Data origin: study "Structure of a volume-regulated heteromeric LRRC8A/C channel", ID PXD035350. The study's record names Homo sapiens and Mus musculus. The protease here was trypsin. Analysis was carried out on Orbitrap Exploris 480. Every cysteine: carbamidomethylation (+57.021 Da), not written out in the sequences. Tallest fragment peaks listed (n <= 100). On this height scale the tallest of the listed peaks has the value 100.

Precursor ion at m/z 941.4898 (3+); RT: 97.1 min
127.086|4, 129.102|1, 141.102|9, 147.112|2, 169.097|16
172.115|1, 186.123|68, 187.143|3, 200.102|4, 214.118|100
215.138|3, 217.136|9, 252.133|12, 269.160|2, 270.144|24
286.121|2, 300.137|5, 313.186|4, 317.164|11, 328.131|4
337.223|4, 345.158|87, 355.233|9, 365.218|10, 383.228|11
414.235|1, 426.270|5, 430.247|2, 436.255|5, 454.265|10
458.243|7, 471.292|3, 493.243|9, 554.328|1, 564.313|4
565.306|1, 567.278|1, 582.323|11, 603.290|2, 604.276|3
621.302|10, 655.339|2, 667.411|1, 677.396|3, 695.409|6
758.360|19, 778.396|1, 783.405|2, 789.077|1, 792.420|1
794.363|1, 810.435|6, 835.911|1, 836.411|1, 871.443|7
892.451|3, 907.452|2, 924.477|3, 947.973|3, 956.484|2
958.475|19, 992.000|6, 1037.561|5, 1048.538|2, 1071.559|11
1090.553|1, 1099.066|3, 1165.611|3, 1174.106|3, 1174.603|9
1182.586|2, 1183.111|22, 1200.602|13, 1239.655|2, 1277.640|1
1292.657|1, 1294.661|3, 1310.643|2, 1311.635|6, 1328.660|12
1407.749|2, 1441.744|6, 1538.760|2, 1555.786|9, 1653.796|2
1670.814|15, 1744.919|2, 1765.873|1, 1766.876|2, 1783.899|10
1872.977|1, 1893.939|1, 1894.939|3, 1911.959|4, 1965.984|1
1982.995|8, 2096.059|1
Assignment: NVMIPATIAQLDNLQELSLHQCSVK
Estimated probability: 99%
Other candidates: n/a
Calculated monoisotopic mass: 2821.4466 Da | Error: +0.3 ppm | Share of listed intensity explained: 86% | Cleavages seen: 20 of 24 | Order not fixed by the main ion series: N1-V2, P5-A6, C22-V24
What each peak is: {"129.102": "y1-H2O", "141.102": "PA-CO internal", "147.112": "y1", "169.097": "PA internal", "186.123": "a2", "187.143": "TI-CO internal", "200.102": "AQ internal", "214.118": "b2", "215.138": "TI internal", "252.133": "PAT-H2O internal", "270.144": "PAT internal", "313.186": "IAQ internal", "317.164": "a3", "328.131": "b3-NH3", "345.158": "b3", "383.228": "IPAT internal", "414.235": "TIAQ internal", "426.270": "IAQL internal", "430.247": "a4", "454.265": "PATIA internal", "458.243": "b4", "493.243": "y4", "582.323": "PATIAQ internal", "603.290": "y5-H2O", "604.276": "y5-NH3", "621.302": "y5", "758.360": "y6", "778.396": "y13^2", "835.911": "y14^2", "836.411": "y14^2 iso1", "871.443": "y7", "892.451": "y15^2", "947.973": "y16-NH3^2", "956.484": "y16^2", "958.475": "y8", "992.000": "y17^2", "1048.538": "y18^2", "1071.559": "y9", "1090.553": "y19-NH3^2", "1099.066": "y19^2", "1165.611": "b21^2", "1174.106": "y21-H2O^2", "1174.603": "y21-NH3^2", "1182.586": "y10-H2O", "1183.111": "y21^2", "1200.602": "y10", "1239.655": "y22^2", "1310.643": "y11-H2O", "1311.635": "y11-NH3", "1328.660": "y11", "1441.744": "y12", "1538.760": "y13-NH3", "1555.786": "y13", "1653.796": "y14-NH3", "1670.814": "y14", "1765.873": "y15-H2O", "1766.876": "y15-NH3", "1783.899": "y15", "1893.939": "y16-H2O", "1894.939": "y16-NH3", "1911.959": "y16", "1982.995": "y17", "2096.059": "y18"}